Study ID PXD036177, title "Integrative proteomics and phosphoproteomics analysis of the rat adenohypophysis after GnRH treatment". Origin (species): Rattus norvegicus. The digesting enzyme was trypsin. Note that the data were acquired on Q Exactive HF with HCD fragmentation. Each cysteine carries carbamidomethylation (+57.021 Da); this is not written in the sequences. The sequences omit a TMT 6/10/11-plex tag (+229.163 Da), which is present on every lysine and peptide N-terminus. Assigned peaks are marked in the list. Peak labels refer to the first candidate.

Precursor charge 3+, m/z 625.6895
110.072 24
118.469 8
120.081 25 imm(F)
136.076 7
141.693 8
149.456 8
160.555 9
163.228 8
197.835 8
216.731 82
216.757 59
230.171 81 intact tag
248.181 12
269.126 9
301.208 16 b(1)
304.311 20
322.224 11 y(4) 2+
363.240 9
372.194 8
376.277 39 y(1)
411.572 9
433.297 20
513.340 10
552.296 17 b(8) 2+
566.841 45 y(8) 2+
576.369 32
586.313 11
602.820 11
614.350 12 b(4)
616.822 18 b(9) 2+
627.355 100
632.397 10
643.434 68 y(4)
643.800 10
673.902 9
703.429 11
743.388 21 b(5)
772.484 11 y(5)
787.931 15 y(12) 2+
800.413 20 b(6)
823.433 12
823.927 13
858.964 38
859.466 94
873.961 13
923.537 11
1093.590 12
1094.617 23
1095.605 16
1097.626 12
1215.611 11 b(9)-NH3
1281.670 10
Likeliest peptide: AGQQEGFREPGLK 99%
Modifications: only the fixed ones
Mass error: +2.7 ppm
Intensity explained: 35%
Bonds covered: 7 of 12
Order not fixed by the main ion series: G2-Q4, F7-R8, P10-L12